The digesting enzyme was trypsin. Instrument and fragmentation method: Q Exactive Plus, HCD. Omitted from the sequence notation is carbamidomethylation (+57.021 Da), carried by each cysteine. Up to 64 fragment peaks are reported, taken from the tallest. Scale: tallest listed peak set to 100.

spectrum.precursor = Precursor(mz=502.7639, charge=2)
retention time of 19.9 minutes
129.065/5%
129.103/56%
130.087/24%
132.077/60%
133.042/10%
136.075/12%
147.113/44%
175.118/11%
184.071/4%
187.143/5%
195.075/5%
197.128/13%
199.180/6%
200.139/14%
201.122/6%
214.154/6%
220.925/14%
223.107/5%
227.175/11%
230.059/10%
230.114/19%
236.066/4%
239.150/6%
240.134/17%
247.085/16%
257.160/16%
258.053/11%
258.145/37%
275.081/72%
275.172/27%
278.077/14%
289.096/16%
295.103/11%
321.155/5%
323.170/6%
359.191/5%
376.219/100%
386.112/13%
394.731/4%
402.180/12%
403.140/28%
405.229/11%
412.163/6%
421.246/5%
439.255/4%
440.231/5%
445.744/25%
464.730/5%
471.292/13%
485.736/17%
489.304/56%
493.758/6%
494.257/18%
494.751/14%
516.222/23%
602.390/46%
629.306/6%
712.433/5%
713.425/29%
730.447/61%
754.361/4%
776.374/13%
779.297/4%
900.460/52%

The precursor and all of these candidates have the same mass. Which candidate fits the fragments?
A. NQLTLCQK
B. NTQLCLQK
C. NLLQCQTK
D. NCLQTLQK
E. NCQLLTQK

E. Count the b and y ions that match: 3 for A, 3 for B, 4 for C, 7 for D and 11 for E.

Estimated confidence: almost certain, 99%
Interpreted peaks: 376.22 is y3, 275.08 is b2, 730.45 is y6, 489.30 is y4, 129.10 is y1-H2O, 602.39 is y5, 147.11 is y1, 258.15 is y2-NH3, 713.43 is y6-NH3, 403.14 is b3, 275.17 is y2, 445.74 is y7++, 130.09 is y1-NH3, 516.22 is b4, 230.11 is internal TQ, 257.16 is y2-H2O, 247.09 is a2, 289.10 is internal CQ, 386.11 is b3-NH3, 471.29 is y4-H2O, 402.18 is internal CQL, 227.18 is internal LL, 258.05 is b2-NH3, 133.04 is C(cam) immonium, 493.76 is precursor-H2O++, 199.18 is internal LL-CO, 629.31 is b5, 712.43 is y6-H2O, 359.19 is y3-NH3